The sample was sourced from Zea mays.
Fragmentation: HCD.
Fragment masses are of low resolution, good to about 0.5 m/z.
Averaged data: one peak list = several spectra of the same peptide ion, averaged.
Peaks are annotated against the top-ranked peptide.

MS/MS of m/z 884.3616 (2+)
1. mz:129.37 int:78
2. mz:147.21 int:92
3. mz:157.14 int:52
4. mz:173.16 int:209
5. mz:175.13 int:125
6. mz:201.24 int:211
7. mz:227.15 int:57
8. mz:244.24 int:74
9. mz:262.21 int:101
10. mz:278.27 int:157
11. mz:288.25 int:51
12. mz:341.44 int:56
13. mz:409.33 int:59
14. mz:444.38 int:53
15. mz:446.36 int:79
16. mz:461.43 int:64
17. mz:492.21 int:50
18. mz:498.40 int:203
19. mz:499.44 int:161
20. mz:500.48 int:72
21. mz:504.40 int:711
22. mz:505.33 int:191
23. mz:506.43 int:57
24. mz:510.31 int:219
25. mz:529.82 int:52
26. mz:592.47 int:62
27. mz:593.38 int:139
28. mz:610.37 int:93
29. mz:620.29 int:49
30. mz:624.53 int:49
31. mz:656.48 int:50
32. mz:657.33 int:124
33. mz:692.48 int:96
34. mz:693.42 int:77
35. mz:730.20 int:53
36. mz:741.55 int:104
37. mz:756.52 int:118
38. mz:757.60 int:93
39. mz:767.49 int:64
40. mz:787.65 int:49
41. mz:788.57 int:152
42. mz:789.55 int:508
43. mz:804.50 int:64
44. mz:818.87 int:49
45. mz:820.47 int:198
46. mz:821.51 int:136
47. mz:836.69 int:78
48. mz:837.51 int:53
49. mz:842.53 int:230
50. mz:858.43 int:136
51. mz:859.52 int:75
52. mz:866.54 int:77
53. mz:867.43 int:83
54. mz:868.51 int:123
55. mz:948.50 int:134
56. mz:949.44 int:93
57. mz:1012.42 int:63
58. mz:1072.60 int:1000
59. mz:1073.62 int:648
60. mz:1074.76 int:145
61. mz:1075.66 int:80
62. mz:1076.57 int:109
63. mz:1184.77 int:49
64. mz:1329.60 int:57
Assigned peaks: 175.13 (y1), 262.21 (y2), 409.33 (y3), 510.31 (y4), 657.33 (y5), 1076.57 (y8), 201.24 (b2), 288.25 (b3), 692.48 (b7), 157.14 (y1-H2O), 244.24 (y2-H2O), 529.82 (y8-H2O++), 444.38 (b5-H2O), 173.16 (a2), 820.47 (y6 or b8), 948.50 (y7 or b9)
Peptide: SLSSSDDQQYM(ox)TM(ox)SR
ID confidence: high
Mods: oxidation on M11 and oxidation on M13 | Chemical formula: C68H110N20O31S2 | Calculated mass: 1766.7087 Da | Residues the ladder does not order: S1-L2, S4-D7, Q8-Y10